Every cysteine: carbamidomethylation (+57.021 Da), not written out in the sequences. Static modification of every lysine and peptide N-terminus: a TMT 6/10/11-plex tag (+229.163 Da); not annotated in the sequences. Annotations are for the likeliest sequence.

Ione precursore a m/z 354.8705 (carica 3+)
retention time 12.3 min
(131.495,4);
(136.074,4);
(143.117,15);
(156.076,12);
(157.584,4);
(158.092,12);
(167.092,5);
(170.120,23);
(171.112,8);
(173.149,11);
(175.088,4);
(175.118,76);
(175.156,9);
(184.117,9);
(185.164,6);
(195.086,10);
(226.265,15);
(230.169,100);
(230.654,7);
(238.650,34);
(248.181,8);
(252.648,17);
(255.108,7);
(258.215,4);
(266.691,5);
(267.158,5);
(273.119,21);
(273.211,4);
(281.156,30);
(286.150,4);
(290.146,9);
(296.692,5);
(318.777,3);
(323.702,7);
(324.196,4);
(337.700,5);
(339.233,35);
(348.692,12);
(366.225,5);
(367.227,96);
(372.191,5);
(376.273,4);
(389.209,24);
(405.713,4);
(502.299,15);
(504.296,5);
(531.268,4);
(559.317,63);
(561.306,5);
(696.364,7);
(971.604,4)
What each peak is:
* 175.12 = y1
* 290.15 = y2
* 389.21 = y3
* 502.30 = y4
* 559.32 = y5
* 348.69 = y6++
* 367.23 = b1
* 184.12 = b1++
* 252.65 = b2++
* 561.31 = b3
* 281.16 = b3++
* 337.70 = b4++
* 158.09 = y1-NH3
* 273.12 = y2-NH3
* 372.19 = y3-NH3
* 339.23 = a1
* 143.12 = int. GL-CO
* 167.09 = int. HG-CO
* 171.11 = int. GL
* 195.09 = int. HG
* 230.17 = tag ion
Best match: HHGLVDR
Assignment confidence: 0.99
Error: -3.4 ppm | Matched intensity: 72% | Species: Homo sapiens | Measured neutral mass: 1061.590 Da | Residues whose order the peaks leave open: none

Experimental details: The sample analysed here came from Homo sapiens. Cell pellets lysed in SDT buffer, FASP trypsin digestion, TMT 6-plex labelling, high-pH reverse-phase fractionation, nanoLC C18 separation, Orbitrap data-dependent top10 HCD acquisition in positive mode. Experimental condition: strain: SaOS-2; material: osteosarcoma cells; tmt mix: MST4 overexpression and empty vector control, three replicates each. Protease: trypsin. These are HCD spectra acquired on Orbitrap Fusion.